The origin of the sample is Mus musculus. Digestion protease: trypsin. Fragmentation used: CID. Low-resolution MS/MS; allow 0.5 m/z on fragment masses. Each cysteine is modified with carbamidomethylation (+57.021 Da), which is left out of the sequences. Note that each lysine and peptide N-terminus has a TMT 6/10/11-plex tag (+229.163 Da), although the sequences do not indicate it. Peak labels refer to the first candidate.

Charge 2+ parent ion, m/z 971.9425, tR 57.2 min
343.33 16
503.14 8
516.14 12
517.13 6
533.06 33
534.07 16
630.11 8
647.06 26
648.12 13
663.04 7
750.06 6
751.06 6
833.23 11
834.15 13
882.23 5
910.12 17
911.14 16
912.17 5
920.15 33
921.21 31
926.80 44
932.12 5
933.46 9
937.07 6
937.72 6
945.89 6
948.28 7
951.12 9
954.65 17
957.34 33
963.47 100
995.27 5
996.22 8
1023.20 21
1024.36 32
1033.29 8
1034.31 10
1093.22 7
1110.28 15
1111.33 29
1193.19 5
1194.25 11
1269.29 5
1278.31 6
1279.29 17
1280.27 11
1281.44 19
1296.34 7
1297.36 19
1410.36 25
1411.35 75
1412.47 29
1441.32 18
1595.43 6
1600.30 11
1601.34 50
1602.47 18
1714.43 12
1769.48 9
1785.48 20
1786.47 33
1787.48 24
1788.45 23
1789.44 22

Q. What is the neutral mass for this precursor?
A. 1941.870 Da [(m/z − 1.00728) × 2].

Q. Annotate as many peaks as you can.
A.
| m/z | ion |
|---|---|
| 503.14 | b2 |
| 533.06 | y5 |
| 630.11 | y6-17 |
| 647.06 | y6 |
| 648.12 | y6 13C |
| 663.04 | b3 |
| 750.06 | b4 |
| 833.23 | y7 |
| 882.23 | a5 |
| 910.12 | b5 |
| 920.15 | y8 |
| 995.27 | a6 |
| 1023.20 | b6 |
| 1033.29 | y9 |
| 1093.22 | b7-17 |
| 1110.28 | b7 |
| 1193.19 | y10 |
| 1278.31 | b8-18 |
| 1296.34 | b8 |
| 1410.36 | b9 |
| 1600.30 | y13 |

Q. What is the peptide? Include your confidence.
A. LCCSCISWNPSSSR (firm, 99%)

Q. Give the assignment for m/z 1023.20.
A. m/z 1023.20 = b6; the first 6 residues (LCCSCI), charge 1+.

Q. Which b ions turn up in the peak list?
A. b2, b3, b4, b5, b6, b7, b8 and b9.